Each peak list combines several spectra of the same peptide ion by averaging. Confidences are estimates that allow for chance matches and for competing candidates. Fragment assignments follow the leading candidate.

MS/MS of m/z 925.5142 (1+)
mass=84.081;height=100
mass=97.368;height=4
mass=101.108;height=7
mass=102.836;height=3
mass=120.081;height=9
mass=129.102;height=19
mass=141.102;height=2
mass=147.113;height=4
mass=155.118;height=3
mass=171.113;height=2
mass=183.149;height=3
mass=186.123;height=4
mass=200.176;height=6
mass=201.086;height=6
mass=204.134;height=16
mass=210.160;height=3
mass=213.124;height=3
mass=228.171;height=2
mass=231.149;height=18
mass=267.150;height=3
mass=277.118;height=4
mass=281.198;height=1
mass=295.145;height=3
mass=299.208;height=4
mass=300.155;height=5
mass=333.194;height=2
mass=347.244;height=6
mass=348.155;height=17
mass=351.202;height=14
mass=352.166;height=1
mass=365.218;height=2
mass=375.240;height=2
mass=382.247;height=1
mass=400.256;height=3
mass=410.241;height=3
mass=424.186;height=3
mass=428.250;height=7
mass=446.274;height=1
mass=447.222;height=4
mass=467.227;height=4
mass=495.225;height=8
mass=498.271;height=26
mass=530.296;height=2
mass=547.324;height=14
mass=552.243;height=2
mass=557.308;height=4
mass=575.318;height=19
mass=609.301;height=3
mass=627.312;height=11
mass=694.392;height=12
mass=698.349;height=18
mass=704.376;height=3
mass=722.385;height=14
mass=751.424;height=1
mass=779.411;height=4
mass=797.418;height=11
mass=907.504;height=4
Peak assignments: 147.113: y1 +K | 204.134: y2 +G | 351.202: y3 +F | 498.271: y4 +F | 627.312: y5 +E | 698.349: y6 +A | 797.418: y7 +V | 228.171: b2 +KV | 299.208: b3 +A | 428.250: b4 +E | 575.318: b5 +F | 722.385: b6 +F | 779.411: b7 +G | 129.102: y1-H2O | 186.123: y2-H2O | 333.194: y3-H2O | 609.301: y5-H2O | 410.241: b4-H2O | 557.308: b5-H2O | 704.376: b6-H2O | 101.108: a1 | 200.176: a2 | 400.256: a4 | 547.324: a5 | 694.392: a6 | 907.504: parent-H2O | 171.113: internal VA | 201.086: internal AE | 267.150: internal FF-CO | 277.118: internal EF | 295.145: internal FF | 300.155: internal VAE | 348.155: internal AEF | 352.166: internal FFG | 424.186: internal EFF | 447.222: internal VAEF | 495.225: internal AEFF | 84.081: imm. K-NH3 | 120.081: imm. F
Match: KVAEFFGK
Reliability: near certain
Other candidates: none found
Molecular formula: C45H68N10O11
Cleavages seen: 7 of 7
Protein match: Chaperone protein DnaK (dnaK, P0A6Y8)

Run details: Sampled organism(s): Escherichia coli. MS/MS fragmentation: HCD.